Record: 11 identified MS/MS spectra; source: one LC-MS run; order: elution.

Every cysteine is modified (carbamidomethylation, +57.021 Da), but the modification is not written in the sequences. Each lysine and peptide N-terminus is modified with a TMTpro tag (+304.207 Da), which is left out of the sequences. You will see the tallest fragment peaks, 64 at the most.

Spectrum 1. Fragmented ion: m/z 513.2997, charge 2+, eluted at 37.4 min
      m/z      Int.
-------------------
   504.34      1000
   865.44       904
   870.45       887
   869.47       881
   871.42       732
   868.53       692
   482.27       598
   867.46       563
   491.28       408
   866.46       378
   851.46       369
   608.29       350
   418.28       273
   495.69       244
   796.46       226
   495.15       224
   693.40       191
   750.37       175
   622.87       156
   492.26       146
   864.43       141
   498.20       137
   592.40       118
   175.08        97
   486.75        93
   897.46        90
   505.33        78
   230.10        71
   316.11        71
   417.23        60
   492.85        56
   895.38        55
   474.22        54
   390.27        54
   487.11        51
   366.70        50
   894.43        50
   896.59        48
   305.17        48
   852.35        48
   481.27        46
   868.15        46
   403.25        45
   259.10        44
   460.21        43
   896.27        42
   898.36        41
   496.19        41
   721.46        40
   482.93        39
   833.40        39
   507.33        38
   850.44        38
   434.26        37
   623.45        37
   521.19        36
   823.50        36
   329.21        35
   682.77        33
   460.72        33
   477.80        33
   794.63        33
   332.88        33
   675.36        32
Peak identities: 175.08 is y1; 434.26 is y4; 521.19 is y5; 608.29 is y6; 418.28 is b1; 592.40 is b3; 693.40 is b4; 750.37 is b5; 851.46 is b6; 259.10 is y2-NH3; 316.11 is y3-NH3; 417.23 is y4-NH3; 675.36 is b4-H2O; 833.40 is b6-H2O; 390.27 is a1; 823.50 is a6; 504.34 is p-H2O(2+); 852.35 is b6 13C
Proposed sequence: LSSTGTR - 99%
Modifications: only the fixed ones
Mass error: +1.1 ppm

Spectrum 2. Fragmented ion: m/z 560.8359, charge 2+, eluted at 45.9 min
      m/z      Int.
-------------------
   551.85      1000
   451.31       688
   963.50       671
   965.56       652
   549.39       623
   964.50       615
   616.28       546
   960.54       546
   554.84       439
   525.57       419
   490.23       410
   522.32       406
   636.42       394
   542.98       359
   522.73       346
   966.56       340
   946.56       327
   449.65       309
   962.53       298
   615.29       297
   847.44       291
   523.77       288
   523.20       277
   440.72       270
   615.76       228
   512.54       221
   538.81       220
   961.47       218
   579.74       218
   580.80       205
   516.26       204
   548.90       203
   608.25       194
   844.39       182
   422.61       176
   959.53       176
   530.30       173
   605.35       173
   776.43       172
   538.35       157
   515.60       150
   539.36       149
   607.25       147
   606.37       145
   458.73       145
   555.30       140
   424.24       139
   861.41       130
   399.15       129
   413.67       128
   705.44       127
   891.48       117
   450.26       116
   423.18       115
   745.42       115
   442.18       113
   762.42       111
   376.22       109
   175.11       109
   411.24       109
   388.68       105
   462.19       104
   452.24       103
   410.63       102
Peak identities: 175.11 is y1; 616.28 is y6; 745.42 is y7; 376.22 is b1; 705.44 is b4; 776.43 is b5; 847.44 is b6; 946.56 is b7; 399.15 is y4-NH3; 551.85 is p-H2O(2+)
Proposed sequence: AETVAAVR - 90%
Modifications: only the fixed ones
Mass error: -0.0 ppm

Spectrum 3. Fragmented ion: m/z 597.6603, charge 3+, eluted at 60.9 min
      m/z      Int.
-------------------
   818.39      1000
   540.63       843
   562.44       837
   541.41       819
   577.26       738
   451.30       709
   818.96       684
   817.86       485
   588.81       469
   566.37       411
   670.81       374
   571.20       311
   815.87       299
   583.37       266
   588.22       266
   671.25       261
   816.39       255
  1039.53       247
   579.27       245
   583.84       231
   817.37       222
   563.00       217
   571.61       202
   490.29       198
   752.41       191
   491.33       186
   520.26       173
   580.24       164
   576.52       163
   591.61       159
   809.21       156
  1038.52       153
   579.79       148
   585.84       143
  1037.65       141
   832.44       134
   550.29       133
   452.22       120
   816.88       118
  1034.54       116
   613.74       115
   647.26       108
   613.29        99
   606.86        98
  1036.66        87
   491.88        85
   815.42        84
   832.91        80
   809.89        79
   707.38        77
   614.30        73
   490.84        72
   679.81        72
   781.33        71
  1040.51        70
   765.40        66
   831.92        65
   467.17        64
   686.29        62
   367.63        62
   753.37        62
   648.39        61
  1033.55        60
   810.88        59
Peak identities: 451.30 is y1; 566.37 is y2; 752.41 is y3; 1039.53 is b7; 670.81 is b9(2+); 577.26 is a3; 613.29 is b8(2+) or y8-H2O(2+); 452.22 is y1 13C; 753.37 is y3 13C; 1040.51 is b7 13C
Proposed sequence: RSGESFAWDK - 90%
Modifications: only the fixed ones
Mass error: -1.0 ppm

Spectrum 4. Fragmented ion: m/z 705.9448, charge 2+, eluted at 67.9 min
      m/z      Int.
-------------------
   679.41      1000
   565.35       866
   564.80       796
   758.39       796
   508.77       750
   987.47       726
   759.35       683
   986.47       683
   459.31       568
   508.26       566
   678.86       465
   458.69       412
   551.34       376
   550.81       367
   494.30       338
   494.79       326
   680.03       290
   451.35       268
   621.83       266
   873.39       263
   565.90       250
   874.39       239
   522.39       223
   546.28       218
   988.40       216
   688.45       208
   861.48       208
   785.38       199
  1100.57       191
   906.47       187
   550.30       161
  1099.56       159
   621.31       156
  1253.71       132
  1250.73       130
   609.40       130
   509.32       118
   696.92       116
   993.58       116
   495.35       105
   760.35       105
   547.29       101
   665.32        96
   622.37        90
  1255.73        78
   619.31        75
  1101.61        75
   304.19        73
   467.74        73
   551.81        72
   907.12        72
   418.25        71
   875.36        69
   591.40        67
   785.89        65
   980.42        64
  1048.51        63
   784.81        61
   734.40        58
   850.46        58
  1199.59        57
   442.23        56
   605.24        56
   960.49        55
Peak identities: 451.35 is y1; 550.30 is y2; 665.32 is y3; 906.47 is y6; 993.58 is y7; 418.25 is b1; 861.48 is b6; 960.49 is b7; 696.92 is p-H2O(2+)
Proposed sequence: LSGAIDVK - 90%
Modifications: only the fixed ones
Mass error: +0.8 ppm

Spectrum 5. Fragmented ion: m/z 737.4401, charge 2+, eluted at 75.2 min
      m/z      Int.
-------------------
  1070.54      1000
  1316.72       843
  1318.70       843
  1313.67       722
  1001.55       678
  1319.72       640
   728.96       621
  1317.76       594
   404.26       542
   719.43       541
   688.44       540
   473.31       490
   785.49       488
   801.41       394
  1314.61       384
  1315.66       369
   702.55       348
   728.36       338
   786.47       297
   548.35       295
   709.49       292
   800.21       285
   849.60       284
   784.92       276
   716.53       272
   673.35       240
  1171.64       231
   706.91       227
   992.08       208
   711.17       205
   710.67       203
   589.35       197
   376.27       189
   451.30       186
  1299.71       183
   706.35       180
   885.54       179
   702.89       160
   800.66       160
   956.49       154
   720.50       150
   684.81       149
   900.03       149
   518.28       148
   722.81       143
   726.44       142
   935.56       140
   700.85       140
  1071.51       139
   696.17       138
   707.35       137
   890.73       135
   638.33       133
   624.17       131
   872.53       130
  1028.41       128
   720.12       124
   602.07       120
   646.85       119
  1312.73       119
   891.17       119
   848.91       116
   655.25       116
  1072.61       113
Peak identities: 473.31 is y4; 673.35 is y6; 786.47 is y7; 885.54 is y8; 956.49 is y9; 1070.54 is y10; 404.26 is b1; 518.28 is b2; 589.35 is b3; 688.44 is b4; 801.41 is b5; 872.53 is b6; 1001.55 is b7; 1171.64 is b9; 1299.71 is b10; 376.27 is a1; 728.36 is p-H2O(2+); 1071.51 is y10 13C
Proposed sequence: VNAVLAEAVQR - 99%
Modifications: only the fixed ones
Mass error: +1.4 ppm

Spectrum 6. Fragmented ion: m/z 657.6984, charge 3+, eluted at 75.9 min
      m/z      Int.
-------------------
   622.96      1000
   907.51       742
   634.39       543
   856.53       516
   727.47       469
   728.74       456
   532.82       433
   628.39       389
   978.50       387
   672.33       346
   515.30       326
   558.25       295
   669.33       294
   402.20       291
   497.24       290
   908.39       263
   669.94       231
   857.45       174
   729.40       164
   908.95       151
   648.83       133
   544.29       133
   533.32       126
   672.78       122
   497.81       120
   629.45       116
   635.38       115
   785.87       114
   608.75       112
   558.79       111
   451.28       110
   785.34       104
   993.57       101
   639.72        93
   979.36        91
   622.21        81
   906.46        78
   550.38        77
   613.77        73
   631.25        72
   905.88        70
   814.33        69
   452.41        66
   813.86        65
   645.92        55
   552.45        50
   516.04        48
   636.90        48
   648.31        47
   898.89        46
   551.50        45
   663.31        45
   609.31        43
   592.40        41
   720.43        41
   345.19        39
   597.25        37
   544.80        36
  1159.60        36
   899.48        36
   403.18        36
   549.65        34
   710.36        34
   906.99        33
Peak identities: 345.19 is y3; 402.20 is y4; 515.30 is y5; 628.39 is y6; 727.47 is y7; 856.53 is y8; 993.57 is y9; 532.82 is y10(2+); 669.33 is y13(2+); 634.39 is b3; 907.51 is b6; 978.50 is b7; 558.25 is b8(2+); 622.96 is b9(2+); 672.33 is b10(2+); 728.74 is b11(2+); 785.87 is b12(2+); 813.86 is b13(2+); 898.89 is b15(2+); 613.77 is b9-H2O(2+); 663.31 is b10-H2O(2+); 497.24 is y9(2+) or y5-H2O; 403.18 is y4 13C; 629.45 is y6 13C; 635.38 is b3 13C; 857.45 is y8 13C; 908.39 is b6 13C; 979.36 is b7 13C
Proposed sequence: LTDTGDAHEVLLGLGR - 99%
Modifications: only the fixed ones
Mass error: -1.2 ppm

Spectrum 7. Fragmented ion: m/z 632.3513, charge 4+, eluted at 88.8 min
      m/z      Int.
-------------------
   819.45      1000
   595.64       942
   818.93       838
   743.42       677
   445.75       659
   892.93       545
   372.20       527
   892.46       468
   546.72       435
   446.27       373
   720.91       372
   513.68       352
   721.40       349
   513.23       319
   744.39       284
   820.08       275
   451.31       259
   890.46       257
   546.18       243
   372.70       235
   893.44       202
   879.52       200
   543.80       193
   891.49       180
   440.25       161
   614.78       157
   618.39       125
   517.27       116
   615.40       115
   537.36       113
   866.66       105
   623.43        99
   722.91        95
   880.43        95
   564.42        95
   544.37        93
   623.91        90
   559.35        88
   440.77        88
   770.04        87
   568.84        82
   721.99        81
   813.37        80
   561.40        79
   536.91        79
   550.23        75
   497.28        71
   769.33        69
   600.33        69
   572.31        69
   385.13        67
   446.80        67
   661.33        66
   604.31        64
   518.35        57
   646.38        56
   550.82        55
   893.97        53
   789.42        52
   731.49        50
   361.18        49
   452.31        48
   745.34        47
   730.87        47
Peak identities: 361.18 is y3; 517.27 is y5; 646.38 is y6; 743.42 is y7; 372.20 is y7(2+); 890.46 is y8; 445.75 is y8(2+); 543.80 is y10(2+); 614.78 is b8(2+); 720.91 is b10(2+); 819.45 is b12(2+); 892.93 is b13(2+); 744.39 is y7 13C; 891.49 is y8 13C
Proposed sequence: RPLTDLDLPDPVFPEGVSVR - 90%
Modifications: only the fixed ones
Mass error: -2.1 ppm

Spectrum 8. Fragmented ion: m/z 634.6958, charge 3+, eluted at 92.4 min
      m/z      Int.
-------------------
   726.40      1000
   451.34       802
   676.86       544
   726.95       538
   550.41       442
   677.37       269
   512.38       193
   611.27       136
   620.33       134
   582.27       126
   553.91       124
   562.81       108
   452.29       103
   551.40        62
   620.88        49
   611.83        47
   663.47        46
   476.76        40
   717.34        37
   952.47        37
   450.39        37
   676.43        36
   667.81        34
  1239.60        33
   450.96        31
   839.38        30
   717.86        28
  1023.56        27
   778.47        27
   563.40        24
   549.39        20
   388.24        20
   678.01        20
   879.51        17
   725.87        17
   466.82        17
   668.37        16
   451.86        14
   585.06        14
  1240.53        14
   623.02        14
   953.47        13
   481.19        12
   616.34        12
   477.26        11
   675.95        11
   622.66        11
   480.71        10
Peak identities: 451.34 is y1; 550.41 is y2; 663.47 is y3; 778.47 is y4; 879.51 is y5; 839.38 is b4; 952.47 is b5; 476.76 is b5(2+); 1023.56 is b6; 512.38 is b6(2+); 562.81 is b7(2+); 1239.60 is b8; 620.33 is b8(2+); 676.86 is b9(2+); 726.40 is b10(2+); 553.91 is b7-H2O(2+); 611.27 is b8-H2O(2+); 667.81 is b9-H2O(2+); 717.34 is b10-H2O(2+); 551.40 is y2 13C; 953.47 is b5 13C; 1240.53 is b8 13C
Proposed sequence: EFEEIATDLVK - 98%
Modifications: only the fixed ones
Mass error: +0.7 ppm

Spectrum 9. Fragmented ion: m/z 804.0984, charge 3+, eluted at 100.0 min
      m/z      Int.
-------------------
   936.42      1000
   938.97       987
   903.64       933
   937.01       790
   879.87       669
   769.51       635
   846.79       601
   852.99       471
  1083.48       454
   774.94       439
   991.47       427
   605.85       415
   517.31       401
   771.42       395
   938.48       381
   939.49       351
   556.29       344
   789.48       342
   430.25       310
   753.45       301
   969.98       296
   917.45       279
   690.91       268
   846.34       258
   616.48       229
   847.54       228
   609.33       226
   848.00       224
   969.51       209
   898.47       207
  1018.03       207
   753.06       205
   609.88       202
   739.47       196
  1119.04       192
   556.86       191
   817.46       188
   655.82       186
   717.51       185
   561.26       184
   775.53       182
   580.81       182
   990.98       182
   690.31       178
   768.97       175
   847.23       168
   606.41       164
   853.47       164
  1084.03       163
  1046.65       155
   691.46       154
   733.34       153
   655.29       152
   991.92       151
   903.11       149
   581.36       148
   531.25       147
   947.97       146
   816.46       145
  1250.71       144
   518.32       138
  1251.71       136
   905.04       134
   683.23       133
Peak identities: 430.25 is y4; 517.31 is y5; 616.48 is y6; 717.51 is y7; 816.46 is y8; 1046.65 is y10; 1250.71 is y12; 817.46 is b6; 609.33 is b10(2+); 683.23 is b11(2+); 733.34 is b12(2+); 991.47 is b17(2+); 1083.48 is b19(2+); 938.48 is b16-H2O(2+); 518.32 is y5 13C; 1251.71 is y12 13C
Proposed sequence: AGAELADEVGFTEVTVSALAR - 90%
Modifications: only the fixed ones
Mass error: +0.9 ppm

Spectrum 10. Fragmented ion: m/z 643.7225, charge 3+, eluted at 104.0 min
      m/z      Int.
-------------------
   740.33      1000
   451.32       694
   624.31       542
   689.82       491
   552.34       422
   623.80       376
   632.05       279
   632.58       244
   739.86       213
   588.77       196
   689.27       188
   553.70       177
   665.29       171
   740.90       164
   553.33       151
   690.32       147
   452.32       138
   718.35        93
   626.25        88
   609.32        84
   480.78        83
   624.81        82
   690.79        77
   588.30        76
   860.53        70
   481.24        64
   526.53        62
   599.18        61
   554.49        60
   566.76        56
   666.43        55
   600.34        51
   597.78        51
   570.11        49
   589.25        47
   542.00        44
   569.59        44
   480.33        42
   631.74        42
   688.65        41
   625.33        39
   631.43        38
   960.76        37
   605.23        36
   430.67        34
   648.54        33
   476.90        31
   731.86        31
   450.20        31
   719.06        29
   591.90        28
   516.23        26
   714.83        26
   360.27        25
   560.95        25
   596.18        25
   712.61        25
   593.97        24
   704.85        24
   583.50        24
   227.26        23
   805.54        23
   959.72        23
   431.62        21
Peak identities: 451.32 is y1; 552.34 is y2; 665.29 is y3; 860.53 is b5; 480.78 is b6(2+); 553.70 is b7(2+); 689.82 is b10(2+); 740.33 is b11(2+); 718.35 is y4-H2O; 805.54 is y5-H2O; 623.80 is b9-H2O(2+); 632.58 is y9-H2O(2+) or b9(2+); 452.32 is y1 13C; 553.33 is y2 13C; 666.43 is y3 13C
Proposed sequence: LDDLVVFSALTK - 99%
Modifications: only the fixed ones
Mass error: -1.2 ppm

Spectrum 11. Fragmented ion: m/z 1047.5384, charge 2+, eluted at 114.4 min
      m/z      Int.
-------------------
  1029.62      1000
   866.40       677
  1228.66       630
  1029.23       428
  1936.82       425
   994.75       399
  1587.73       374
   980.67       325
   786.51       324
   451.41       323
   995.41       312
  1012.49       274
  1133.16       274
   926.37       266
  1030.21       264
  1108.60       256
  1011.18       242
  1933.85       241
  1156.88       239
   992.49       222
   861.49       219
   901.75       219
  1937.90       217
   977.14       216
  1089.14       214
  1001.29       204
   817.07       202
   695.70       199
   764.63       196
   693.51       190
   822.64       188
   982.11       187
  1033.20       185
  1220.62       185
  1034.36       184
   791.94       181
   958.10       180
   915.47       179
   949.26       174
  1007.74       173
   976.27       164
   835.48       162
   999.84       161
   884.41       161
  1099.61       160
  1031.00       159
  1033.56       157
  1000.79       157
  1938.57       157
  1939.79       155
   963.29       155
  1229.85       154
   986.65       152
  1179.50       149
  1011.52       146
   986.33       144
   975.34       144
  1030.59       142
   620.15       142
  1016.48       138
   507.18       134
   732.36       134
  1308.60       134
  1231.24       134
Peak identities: 786.51 is y8; 915.47 is y9; 986.65 is y10; 1099.61 is y11; 1228.66 is y12; 1587.73 is y15; 507.18 is b2; 866.40 is b5; 995.41 is b6; 1108.60 is b7; 1179.50 is b8; 1308.60 is b9; 620.15 is b3-H2O; 1229.85 is y12 13C
Proposed sequence: SDMLDELAELIEAAGGR - 90%
Modifications: only the fixed ones
Mass error: -0.6 ppm

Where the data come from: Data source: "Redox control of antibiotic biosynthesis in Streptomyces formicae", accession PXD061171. This sample is of Streptomyces formicae origin. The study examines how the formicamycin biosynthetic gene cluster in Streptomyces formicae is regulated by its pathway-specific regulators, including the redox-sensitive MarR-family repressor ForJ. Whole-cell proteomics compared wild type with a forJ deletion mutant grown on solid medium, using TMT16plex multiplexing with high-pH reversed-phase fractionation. Protein cleavage by trypsin. Fragmentation by CID; spectra measured on Orbitrap Eclipse. MS2 resolution: low (0.5 m/z tolerance).